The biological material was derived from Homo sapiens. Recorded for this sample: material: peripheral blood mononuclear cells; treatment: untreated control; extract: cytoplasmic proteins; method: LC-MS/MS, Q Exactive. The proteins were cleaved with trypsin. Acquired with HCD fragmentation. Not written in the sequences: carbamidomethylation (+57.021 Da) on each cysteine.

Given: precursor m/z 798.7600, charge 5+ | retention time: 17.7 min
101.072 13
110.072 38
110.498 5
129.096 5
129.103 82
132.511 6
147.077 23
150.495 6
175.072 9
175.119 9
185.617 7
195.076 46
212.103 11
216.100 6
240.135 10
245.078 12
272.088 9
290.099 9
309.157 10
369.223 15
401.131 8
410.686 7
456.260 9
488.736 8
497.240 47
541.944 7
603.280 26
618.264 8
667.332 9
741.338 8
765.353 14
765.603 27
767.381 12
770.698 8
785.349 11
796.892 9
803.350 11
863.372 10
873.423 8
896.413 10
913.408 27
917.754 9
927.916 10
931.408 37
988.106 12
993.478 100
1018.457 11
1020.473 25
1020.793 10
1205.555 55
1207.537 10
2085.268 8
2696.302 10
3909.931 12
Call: SSDEQKQQPPN[Deamidated]SFSQQHSETQGAEKPDPESSHSPPR
Estimated probability: 0.35
Other possibilities: SSDEQKQQPPNSFSQQ[Deamidated]HSETQGAEKPDPESSHSPPR 0.20; SSDEQKQQPPNSFSQ[Deamidated]QHSETQGAEKPDPESSHSPPR 0.20; SSDEQKQQPPNSFSQQHSETQGAEKPDPESSHSPPR selected as M+1 0.10
Taxon: Homo sapiens
Observed mass: 3988.764 Da
Peak assignments for the leading candidate: y1 (175.119) | y3 (369.223) | y4 (456.260) | y7 (767.381) | y8 (896.413) | y9 (993.478) | y9++ (497.240) | y11 (1205.555) | y11++ (603.280) | y12++ (667.332) | y19++ (1018.457) | y27+++ (988.106) | y28+++ (1020.473) | b2 (175.072) | b3 (290.099) | b7 (803.350) | b8 (931.408) | y9-NH3++ (488.736) | b3-H2O (272.088) | b4-H2O (401.131) | b7-H2O (785.349) | b8-H2O (913.408) | a2 (147.077) | int(SQ) (216.100) | int(DE) (245.078) | immonium Q (101.072) | immonium H (110.072)